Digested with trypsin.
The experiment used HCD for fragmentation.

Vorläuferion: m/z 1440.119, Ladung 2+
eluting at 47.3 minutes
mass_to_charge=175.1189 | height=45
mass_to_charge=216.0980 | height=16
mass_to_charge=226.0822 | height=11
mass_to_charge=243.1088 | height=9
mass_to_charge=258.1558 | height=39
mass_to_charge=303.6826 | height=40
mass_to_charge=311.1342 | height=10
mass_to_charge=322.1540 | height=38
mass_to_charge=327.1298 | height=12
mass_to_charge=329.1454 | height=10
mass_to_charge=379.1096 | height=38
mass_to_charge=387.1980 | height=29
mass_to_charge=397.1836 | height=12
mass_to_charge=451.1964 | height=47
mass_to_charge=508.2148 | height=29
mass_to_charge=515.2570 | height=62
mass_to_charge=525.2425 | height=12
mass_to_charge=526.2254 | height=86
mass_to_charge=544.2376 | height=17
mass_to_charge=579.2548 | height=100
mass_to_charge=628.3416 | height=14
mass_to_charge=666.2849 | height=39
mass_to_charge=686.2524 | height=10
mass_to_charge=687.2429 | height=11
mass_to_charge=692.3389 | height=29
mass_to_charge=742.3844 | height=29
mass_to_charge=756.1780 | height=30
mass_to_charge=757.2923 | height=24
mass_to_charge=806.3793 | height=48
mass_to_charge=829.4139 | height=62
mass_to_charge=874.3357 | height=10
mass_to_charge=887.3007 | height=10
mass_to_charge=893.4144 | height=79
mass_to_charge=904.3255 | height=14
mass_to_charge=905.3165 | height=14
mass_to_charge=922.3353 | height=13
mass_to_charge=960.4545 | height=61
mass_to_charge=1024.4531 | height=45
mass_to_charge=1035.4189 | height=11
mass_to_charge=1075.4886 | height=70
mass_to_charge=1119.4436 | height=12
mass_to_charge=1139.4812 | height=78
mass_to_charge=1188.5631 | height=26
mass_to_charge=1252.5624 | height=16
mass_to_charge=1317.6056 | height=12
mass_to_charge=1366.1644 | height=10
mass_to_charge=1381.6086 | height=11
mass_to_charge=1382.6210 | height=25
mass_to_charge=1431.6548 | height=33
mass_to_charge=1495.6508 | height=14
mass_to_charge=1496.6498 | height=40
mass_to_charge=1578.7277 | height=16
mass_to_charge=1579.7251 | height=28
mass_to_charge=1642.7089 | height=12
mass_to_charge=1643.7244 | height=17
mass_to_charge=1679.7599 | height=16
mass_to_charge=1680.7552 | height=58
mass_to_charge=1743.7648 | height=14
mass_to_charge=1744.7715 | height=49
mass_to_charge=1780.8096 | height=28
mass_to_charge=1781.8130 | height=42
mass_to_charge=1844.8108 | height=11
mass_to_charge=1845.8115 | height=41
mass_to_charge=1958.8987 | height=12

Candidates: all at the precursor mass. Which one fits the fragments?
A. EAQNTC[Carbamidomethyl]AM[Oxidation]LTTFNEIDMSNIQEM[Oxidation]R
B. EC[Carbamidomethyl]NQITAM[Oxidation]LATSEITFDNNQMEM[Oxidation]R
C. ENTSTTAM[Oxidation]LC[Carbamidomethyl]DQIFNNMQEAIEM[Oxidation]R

A; EAQNTC[Carbamidomethyl]AM[Oxidation]LTTFNEIDMSNIQEM[Oxidation]R. A count of matched b and y ions gives 19 for A, 5 for B and 3 for C.

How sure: 99%
Assigned peaks: y1 = 175.1189 | int(NT) = 216.0980 | int(QN) = 243.1088 | y2-CH4SO = 258.1558 | b3-H2O = 311.1342 | y2 = 322.1540 | b3 = 329.1454 | int(C[Carbamidomethyl]AM[Oxidation]) = 379.1096 | y3-CH4SO = 387.1980 | y3 = 451.1964 | y4-CH4SO = 515.2570 | b5-H2O = 526.2254 | b5 = 544.2376 | y4 = 579.2548 | y5-CH4SO = 628.3416 | b6-H2O = 686.2524 | b6-NH3 = 687.2429 | y5 = 692.3389 | y6-CH4SO = 742.3844 | b7-H2O = 757.2923 | y6 = 806.3793 | y7-CH4SO = 829.4139 | y7 = 893.4144 | b8-H2O = 904.3255 | b8-NH3 = 905.3165 | b8 = 922.3353 | y8-CH4SO = 960.4545 | y8 = 1024.4531 | b9 = 1035.4189 | y9-CH4SO = 1075.4886 | b10-NH3 = 1119.4436 | y9 = 1139.4812 | y10-CH4SO = 1188.5631 | y10 = 1252.5624 | y11-CH4SO = 1317.6056 | y11 = 1381.6086 | y12-CH4SO = 1431.6548 | y12 = 1495.6508 | y13-CH4SO = 1578.7277 | y13-CH4SO 13C = 1579.7251 | y13 = 1642.7089 | y13 13C = 1643.7244 | y14-CH4SO = 1679.7599 | y14 = 1743.7648 | y15-CH4SO = 1780.8096 | y15-CH4SO 13C = 1781.8130 | y15 = 1844.8108